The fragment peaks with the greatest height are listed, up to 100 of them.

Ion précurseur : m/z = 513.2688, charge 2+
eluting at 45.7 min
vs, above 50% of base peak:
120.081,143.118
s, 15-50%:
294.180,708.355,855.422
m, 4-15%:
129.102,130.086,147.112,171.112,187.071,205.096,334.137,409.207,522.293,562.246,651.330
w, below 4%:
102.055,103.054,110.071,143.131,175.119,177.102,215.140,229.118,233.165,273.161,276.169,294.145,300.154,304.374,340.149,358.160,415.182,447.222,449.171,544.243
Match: GLFGELDFK (prob. 99%)
Modifications: none | Elemental formula: C49H72N10O14 | Calculated mass: 1024.5229 Da | Mass error: +0.1 ppm | Explained intensity: 93% | Backbone bonds with an ion: 7 of 8 | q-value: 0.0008 | From protein: Threonine synthase (PCOR1329_LOCUS5189, A0ABN9PT05) | Position in protein: 52-60 | Stretches of unproven order: G1-L2
Assigned peaks: [(120.081, "imm F"), (143.118, "a2"), (294.180, "y2"), (708.355, "y6"), (855.422, "y7"), (129.102, "y1-H2O"), (171.112, "b2"), (147.112, "y1"), (522.293, "y4"), (409.207, "y3"), (334.137, "int(FGE)"), (205.096, "int(FG)"), (187.071, "int(GE)"), (651.330, "y5"), (130.086, "y1-NH3"), (177.102, "int(FG-CO)"), (415.182, "int(GELD)"), (276.169, "y2-H2O"), (102.055, "imm E"), (358.160, "int(ELD)"), (300.154, "int(GEL)"), (340.149, "int(ELD-H2O)"), (229.118, "int(LD)"), (447.222, "int(LFGE)")]

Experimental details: The biological material was derived from Prorocentrum donghaiense. enzyme=trypsin. The spectra come from Q Exactive HF, and fragmentation was by HCD.